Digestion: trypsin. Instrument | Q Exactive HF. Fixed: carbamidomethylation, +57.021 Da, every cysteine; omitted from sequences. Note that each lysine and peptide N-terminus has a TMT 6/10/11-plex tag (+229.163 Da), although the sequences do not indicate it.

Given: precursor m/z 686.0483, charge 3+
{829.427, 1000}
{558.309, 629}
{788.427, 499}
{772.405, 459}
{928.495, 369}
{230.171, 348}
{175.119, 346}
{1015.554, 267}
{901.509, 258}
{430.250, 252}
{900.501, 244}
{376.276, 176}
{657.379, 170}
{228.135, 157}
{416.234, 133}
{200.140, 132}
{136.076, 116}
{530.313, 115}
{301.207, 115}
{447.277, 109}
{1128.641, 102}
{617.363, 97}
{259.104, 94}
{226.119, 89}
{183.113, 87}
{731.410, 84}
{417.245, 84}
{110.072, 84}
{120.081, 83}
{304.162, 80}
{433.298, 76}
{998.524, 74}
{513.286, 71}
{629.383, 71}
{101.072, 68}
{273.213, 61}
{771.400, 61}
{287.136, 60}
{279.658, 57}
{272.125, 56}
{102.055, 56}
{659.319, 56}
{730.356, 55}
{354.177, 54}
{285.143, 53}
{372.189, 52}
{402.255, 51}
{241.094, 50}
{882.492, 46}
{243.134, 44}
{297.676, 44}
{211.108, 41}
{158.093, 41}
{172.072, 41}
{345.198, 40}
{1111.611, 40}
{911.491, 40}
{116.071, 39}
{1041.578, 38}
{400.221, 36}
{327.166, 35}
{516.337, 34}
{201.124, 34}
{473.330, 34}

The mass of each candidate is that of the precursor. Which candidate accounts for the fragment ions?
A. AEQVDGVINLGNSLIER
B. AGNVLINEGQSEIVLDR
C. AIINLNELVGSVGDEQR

Option A.

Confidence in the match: 99%
Ions assigned: 101.07 is Imm-Q; 102.06 is Imm-E; 158.09 is y1-NH3; 172.07 is int. GN; 175.12 is y1; 183.11 is int. SL-H2O; 200.14 is int. QV-CO; 201.12 is int. SL; 228.14 is int. QV; 230.17 is cleaved tag; 241.09 is int. GNS-H2O; 243.13 is int. IE; 259.10 is int. GNS; 272.13 is int. VDG; 273.21 is a1; 287.14 is y2-NH3; 301.21 is b1; 304.16 is y2; 372.19 is int. LGNS; 400.22 is y3-NH3; 402.26 is a2; 417.25 is y3; 430.25 is b2; 530.31 is a3; 558.31 is b3; 617.36 is y5; 629.38 is a4; 657.38 is b4; 731.41 is y6; 771.40 is y7-NH3; 772.41 is b5; 788.43 is y7; 829.43 is b6; 900.50 is a7; 901.51 is y8; 928.50 is b7; 998.52 is y9-NH3; 1015.55 is y9; 1041.58 is b8; 1111.61 is y10-NH3; 1128.64 is y10